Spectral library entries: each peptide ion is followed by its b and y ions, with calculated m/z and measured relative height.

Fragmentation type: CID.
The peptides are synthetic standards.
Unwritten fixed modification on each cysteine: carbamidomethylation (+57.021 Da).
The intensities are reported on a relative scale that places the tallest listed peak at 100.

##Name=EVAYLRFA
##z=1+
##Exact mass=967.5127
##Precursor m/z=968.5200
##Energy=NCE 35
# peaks
300.155		2 [b_3]
393.224		4 [y_3]
463.219		4 [b_4]
506.309		4 [y_4]
576.303		6 [b_5]
669.372		10 [y_5]
732.404		69 [b_6]
740.409		7 [y_6]
839.477		100 [y_7]
879.472		37 [b_7]

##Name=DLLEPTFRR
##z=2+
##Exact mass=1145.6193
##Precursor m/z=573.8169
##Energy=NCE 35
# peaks
175.119		3 [y_1]
229.118		7 [b_2]
338.698		35 [y_5++]
342.202		4 [b_3]
403.219		4 [y_6++]
459.761		10 [y_7++]
471.245		2 [b_4]
478.288		2 [y_3]
486.761		1 [b_8++]
516.303		100 [y_8++]
676.389		12 [y_5]
805.432		2 [y_6]
972.515		6 [b_8]

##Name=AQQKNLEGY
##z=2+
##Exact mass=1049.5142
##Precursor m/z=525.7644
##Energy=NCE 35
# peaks
182.081		22 [y_1]
200.103		30 [b_2]
239.103		51 [y_2]
328.162		11 [b_3]
368.145		12 [y_3]
406.717		9 [b_7++]
426.217		15 [y_7++]
435.227		24 [b_8++]
456.257		5 [b_4]
481.229		6 [y_4]
490.246		6 [y_8++]
570.299		5 [b_5]
595.272		7 [y_5]
683.383		30 [b_6]
723.367		28 [y_6]
812.426		100 [b_7]
851.426		72 [y_7]
869.448		25 [b_8]

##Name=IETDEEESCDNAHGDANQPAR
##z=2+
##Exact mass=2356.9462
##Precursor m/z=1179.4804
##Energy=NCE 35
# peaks
343.209		4 [y_3]
459.209		3 [b_4]
471.267		5 [y_4]
585.310		8 [y_5]
588.251		2 [b_5]
656.347		73 [y_6]
717.294		4 [b_6]
756.816		6 [y_14++]
771.374		13 [y_7]
794.297		2 [b_14++]
821.337		4 [y_15++]
828.396		100 [y_8]
846.336		6 [b_7]
885.858		5 [y_16++]
887.329		2 [b_16++]
933.368		7 [b_8]
950.380		40 [y_17++]
965.455		69 [y_9]
1007.893		10 [y_18++]
1036.492		31 [y_10]
1058.417		45 [y_19++]
1093.399		2 [b_9]
1150.535		72 [y_11]
1208.426		17 [b_10]
1265.562		21 [y_12]
1322.469		3 [b_11]
1393.506		12 [b_12]
1425.592		17 [y_13]
1512.624		43 [y_14]
1530.565		46 [b_13]
1587.586		11 [b_14]
1641.667		15 [y_15]
1702.613		36 [b_15]
1770.710		4 [y_16]
1773.650		8 [b_16]
1887.693		7 [b_17]

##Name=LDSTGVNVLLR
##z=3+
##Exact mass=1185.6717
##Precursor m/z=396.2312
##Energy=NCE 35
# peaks
175.119		10 [y_1]
201.147		17 [y_3++]
229.118		7 [b_2]
250.681		30 [y_4++]
288.203		63 [y_2]
307.703		53 [y_5++]
316.150		3 [b_3]
357.237		10 [y_6++]
385.748		50 [y_7++]
401.287		100 [y_3]
474.219		7 [b_5]
500.355		30 [y_4]
537.301		23 [y_10++]
573.288		10 [b_6]
614.398		10 [y_5]
687.331		3 [b_7]

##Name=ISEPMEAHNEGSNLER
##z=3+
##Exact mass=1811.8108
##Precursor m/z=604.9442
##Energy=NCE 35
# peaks
201.123		2 [b_2]
330.166		2 [b_3]
528.247		1 [y_9++]
563.765		5 [y_10++]
628.287		2 [y_11++]
675.342		2 [y_6]
693.807		2 [y_12++]
742.333		100 [y_13++]
806.855		31 [y_14++]
850.371		33 [y_15++]

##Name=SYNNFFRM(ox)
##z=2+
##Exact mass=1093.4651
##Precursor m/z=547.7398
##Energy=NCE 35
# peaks
166.053		21 [y_1]
251.103		24 [b_2]
322.154		50 [y_2]
365.146		9 [b_3]
422.692		30 [y_6++]
465.217		21 [b_7++]
469.223		100 [y_3]
479.188		15 [b_4]
504.224		12 [y_7++]
616.291		36 [y_4]
626.257		34 [b_5]
730.334		43 [y_5]
773.325		9 [b_6]
844.377		79 [y_6]
929.426		36 [b_7]

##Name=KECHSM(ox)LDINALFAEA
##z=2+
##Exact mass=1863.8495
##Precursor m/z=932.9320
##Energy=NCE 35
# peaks
437.203		3 [y_4]
550.287		2 [y_5]
555.234		2 [b_4]
622.774		2 [b_10++]
642.266		1 [b_5]
658.292		7 [b_11++]
714.834		18 [b_12++]
735.367		2 [y_7]
788.368		45 [b_13++]
789.302		10 [b_6]
804.363		1 [y_14++]
823.887		55 [b_14++]
848.451		4 [y_8]
868.885		2 [y_15++]
888.408		100 [b_15++]
902.386		10 [b_7]
1017.413		6 [b_8]
1130.497		7 [b_9]
1244.540		4 [b_10]
1315.577		6 [b_11]
1428.661		9 [b_12]
1575.729		2 [b_13]
1607.719		2 [y_14]

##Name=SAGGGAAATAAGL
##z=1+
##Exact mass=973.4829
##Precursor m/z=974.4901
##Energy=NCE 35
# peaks
472.215		7 [b_7]
503.282		7 [y_6]
543.252		19 [b_8]
574.320		10 [y_7]
644.300		21 [b_9]
645.357		5 [y_8]
702.378		5 [y_9]
715.337		55 [b_10]
759.400		5 [y_10]
786.374		100 [b_11]
816.421		24 [y_11]
843.396		38 [b_12]
887.458		7 [y_12]

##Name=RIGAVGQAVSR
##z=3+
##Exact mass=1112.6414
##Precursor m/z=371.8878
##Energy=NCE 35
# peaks
175.119		14 [y_1]
181.113		2 [y_3++]
199.629		2 [b_4++]
216.632		10 [y_4++]
249.163		6 [b_5++]
262.151		29 [y_2]
270.192		3 [b_2]
277.674		12 [b_6++]
280.661		18 [y_5++]
309.172		30 [y_6++]
327.214		12 [b_3]
341.703		61 [b_7++]
358.706		5 [y_7++]
361.219		100 [y_3]
377.222		46 [b_8++]
394.225		2 [y_8++]
398.251		21 [b_4]
422.735		1 [y_9++]
426.756		26 [b_9++]
432.257		81 [y_4]
470.272		11 [b_10++]
479.277		2 [y_10++]
497.319		51 [b_5]
554.341		19 [b_6]
560.315		8 [y_5]
617.337		7 [y_6]
682.399		13 [b_7]
753.437		4 [b_8]

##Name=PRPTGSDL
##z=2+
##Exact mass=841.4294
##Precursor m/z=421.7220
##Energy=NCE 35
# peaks
132.102		5 [y_1]
247.129		10 [y_2]
254.161		29 [b_2]
255.145		3 [b_5++]
298.661		2 [b_6++]
334.161		1 [y_3]
356.175		100 [b_7++]
373.196		2 [y_7++]
391.182		2 [y_4]
452.262		5 [b_4]
509.283		5 [b_5]
589.283		26 [y_6]
596.315		8 [b_6]
711.342		30 [b_7]
745.384		1 [y_7]

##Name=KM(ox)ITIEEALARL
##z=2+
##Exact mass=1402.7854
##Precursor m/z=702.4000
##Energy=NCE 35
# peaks
276.138		4 [b_2]
288.203		2 [y_2]
359.240		8 [y_3]
389.222		5 [b_3]
401.227		2 [y_7++]
431.223		2 [b_7++]
457.769		10 [y_8++]
466.742		1 [b_8++]
472.324		10 [y_4]
490.269		9 [b_4]
508.293		4 [y_9++]
523.284		8 [b_9++]
543.361		21 [y_5]
558.802		6 [b_10++]
564.835		4 [y_10++]
603.353		10 [b_5]
636.853		100 [b_11++]
638.352		20 [y_11++]
672.404		21 [y_6]
732.396		4 [b_6]
801.446		26 [y_7]
861.439		6 [b_7]
914.531		18 [y_8]
932.476		5 [b_8]
1015.578		29 [y_9]
1045.560		11 [b_9]
1116.597		2 [b_10]
1128.662		25 [y_10]
1272.698		2 [b_11]
1275.698		24 [y_11]

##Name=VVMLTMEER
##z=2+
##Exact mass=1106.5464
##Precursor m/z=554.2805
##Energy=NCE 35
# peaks
175.119		2 [y_1]
199.144		19 [b_2]
304.162		6 [y_2]
330.185		13 [b_3]
433.204		10 [y_3]
443.269		19 [b_4]
455.212		35 [y_7++]
504.746		6 [y_8++]
544.316		33 [b_5]
564.245		21 [y_4]
665.292		52 [y_5]
675.357		6 [b_6]
778.376		33 [y_6]
804.399		4 [b_7]
909.417		100 [y_7]
933.442		3 [b_8]
1008.485		1 [y_8]

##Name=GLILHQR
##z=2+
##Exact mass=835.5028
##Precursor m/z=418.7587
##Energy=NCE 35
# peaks
171.113		10 [b_2]
175.119		15 [y_1]
277.164		21 [y_4++]
284.197		45 [b_3]
303.178		41 [y_2]
331.703		4 [b_6++]
333.706		85 [y_5++]
390.248		27 [y_6++]
397.281		16 [b_4]
440.236		95 [y_3]
534.340		19 [b_5]
553.320		100 [y_4]
662.398		6 [b_6]
666.405		28 [y_5]